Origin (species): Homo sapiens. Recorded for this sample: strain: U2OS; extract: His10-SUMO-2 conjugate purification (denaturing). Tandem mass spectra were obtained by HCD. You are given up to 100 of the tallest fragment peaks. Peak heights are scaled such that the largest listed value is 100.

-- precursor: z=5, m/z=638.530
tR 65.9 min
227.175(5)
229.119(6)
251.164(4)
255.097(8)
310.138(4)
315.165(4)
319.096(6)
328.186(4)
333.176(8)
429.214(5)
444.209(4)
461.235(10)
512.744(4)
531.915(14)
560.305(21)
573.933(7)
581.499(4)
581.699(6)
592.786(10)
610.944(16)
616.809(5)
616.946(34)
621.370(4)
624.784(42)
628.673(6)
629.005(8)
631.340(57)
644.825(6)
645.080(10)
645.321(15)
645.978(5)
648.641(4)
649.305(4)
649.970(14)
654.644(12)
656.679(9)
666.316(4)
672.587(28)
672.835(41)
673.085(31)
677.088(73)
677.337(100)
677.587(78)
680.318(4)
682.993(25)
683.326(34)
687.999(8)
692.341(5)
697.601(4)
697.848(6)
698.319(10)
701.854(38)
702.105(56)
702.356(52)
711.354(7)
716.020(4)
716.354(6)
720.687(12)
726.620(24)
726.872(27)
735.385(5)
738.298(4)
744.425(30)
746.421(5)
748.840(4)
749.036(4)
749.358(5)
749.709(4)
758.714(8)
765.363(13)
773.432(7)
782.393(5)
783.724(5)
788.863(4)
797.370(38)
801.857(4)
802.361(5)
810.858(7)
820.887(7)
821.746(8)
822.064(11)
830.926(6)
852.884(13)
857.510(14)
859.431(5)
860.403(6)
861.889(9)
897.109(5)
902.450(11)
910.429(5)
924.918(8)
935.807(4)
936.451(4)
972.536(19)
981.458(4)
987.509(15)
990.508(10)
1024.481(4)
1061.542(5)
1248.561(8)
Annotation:
- y6, 631.34
- y7, 744.43
- y5, 560.31
- y9, 972.54
- y8, 857.51
- y22+++, 822.06
- y4, 461.24
- y18+++, 656.68
- y3, 333.18
- y14++, 773.43
- y26^5, 581.70
- y21+++, 783.72
- y4-NH3, 444.21
- y25+++, 935.81
- y3-H2O, 315.17
Hits: {"RKVVEIN[Deamidated]HEDLGHDHVSHLDILAVQEGK": "70%", "RKVVEINHEDLGHDHVSHLDILAVQEGK via the M+1 peak": "20%"}
Either deamidation, or the instrument picked a heavier isotope.
Protein match: Zinc transporter ZIP10 (SLC39A10, Q9ULF5)
Residues: 94-121
Measured neutral mass: 3187.614 Da